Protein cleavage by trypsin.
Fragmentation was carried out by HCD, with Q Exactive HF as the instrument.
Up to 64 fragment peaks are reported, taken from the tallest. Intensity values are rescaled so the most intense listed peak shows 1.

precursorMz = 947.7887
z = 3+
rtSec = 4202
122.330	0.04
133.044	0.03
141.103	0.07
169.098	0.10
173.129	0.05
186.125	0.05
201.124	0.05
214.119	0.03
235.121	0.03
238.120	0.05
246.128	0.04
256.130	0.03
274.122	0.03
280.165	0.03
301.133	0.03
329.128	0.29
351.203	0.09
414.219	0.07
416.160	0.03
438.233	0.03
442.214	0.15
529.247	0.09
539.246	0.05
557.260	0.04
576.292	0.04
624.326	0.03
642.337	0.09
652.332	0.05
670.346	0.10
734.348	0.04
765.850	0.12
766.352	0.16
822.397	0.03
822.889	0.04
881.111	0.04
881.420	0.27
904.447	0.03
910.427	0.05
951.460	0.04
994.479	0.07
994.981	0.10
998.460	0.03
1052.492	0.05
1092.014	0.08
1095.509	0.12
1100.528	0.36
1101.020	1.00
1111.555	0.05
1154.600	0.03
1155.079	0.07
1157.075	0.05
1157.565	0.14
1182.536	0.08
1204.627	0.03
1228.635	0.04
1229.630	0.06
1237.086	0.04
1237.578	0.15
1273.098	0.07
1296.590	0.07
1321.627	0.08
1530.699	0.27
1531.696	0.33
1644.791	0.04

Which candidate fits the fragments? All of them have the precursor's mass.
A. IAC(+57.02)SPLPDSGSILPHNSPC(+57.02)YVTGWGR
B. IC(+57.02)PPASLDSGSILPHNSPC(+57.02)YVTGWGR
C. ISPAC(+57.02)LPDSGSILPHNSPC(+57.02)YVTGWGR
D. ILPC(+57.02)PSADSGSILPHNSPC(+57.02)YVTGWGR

C - ISPAC(+57.02)LPDSGSILPHNSPC(+57.02)YVTGWGR. In terms of matched b and y ions, the counts are 14 for A, 11 for B, 16 for C and 10 for D.

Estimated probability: 0.99
Fragment matches: 133.04 = imm(C(cam)) | 173.13 = a2+ | 201.12 = b2+ | 238.12 = y4++ | 256.13 = int. SPA | 280.17 = b3-H2O+ | 301.13 = int. GWG | 329.13 = int. PAC(+57.02) | 351.20 = b4-H2O+ | 416.16 = int. SPAC(+57.02) | 442.21 = int. PAC(+57.02)L | 529.25 = b5+ | 539.25 = y9-H2O++ | 557.26 = int. PDSGSI | 576.29 = y5+ | 624.33 = b6-H2O+ | 642.34 = b6+ | 765.85 = y13++ | 766.35 = y13++ isotope | 822.40 = y14++ | 994.48 = y18++ | 994.98 = y18++ isotope | 998.46 = b10+ | 1092.01 = y20-NH3++ | 1095.51 = y9+ | 1100.53 = y20++ | 1157.08 = y21++ | 1182.54 = y10+ | 1237.09 = y22++ | 1296.59 = y11+ | 1530.70 = y13+ | 1531.70 = y13+ isotope